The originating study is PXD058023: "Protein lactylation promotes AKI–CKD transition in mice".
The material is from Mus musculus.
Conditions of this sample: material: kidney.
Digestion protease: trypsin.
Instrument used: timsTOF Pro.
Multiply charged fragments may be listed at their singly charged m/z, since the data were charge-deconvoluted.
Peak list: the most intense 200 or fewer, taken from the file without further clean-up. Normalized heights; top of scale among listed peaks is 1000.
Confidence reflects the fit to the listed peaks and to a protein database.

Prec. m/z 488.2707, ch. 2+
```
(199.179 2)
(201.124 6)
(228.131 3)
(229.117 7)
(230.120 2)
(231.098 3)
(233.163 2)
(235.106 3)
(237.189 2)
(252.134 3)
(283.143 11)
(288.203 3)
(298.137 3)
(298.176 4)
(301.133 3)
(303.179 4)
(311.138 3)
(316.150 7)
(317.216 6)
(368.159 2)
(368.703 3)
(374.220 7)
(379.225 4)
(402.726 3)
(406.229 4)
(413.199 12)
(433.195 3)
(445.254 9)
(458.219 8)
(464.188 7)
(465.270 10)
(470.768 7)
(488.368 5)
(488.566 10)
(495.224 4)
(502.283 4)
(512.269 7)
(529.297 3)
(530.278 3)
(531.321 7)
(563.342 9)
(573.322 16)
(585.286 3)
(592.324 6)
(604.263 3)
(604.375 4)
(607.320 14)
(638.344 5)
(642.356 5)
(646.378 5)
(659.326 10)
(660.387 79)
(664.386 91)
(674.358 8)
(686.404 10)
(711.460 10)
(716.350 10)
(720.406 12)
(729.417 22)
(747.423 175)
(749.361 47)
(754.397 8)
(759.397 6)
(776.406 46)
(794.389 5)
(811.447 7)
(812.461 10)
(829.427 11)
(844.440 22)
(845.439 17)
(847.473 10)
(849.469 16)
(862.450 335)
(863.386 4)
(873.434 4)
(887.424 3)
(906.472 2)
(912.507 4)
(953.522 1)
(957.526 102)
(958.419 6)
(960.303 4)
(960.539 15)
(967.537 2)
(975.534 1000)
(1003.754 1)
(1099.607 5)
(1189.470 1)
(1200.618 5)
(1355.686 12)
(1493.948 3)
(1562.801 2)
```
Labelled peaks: 317.216: y(3) +LGK; 660.387: y(5) +K(+86.04)E; 747.423: y(6) +S; 374.220: y(6)++; 862.450: y(7) +D; 229.117: b(2) +LD; 316.150: b(3) +S; 530.278: b(4) +K(+86.04); 659.326: b(5) +E; 829.427: b(7) +LG; 729.417: y(6)-H2O; 844.440: y(7)-H2O; 298.137: b(3)-H2O; 512.269: b(4)-H2O; 754.397: b(6)-H2O; 201.124: a(2); 502.283: a(4); 975.534: precursor; 230.120: b(2) M+1; 845.439: y(7)-H2O M+1
Peptide: LDSK(+86.04)ELGK, probability 90%
Formula: C42H74N10O16 | Calculated mass: 974.5284 Da | Precursor mass error: -1.6 ppm | Explained intensity: 72% | Backbone bonds with an ion: 6 of 7 | Protein: Nucleotide sugar transporter SLC35D1 (Slc35d1, A2AKQ0) | Residues: 209-216